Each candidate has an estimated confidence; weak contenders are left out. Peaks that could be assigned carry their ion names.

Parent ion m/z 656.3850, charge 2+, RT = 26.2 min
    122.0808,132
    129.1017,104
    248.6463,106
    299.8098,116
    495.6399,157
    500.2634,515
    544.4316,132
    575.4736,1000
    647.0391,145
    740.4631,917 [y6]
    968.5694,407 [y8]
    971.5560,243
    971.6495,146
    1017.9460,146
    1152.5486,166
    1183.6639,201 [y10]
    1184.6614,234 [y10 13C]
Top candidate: KSQIDPELILR 90%
Modifications: none | Molecular formula: C58H102N16O18 | Bond coverage: 3 of 10 | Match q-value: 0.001 | From protein: Uncharacterized protein (SS50377_17593, V6LPZ0) | Protein positions: 300-310

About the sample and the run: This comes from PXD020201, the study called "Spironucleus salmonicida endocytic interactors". Species sampled: Spironucleus salmonicida. Conditions of this sample: extract: native anti-HA co-immunoprecipitation eluate. Proteolysis: trypsin. Data were collected on Orbitrap Fusion Lumos.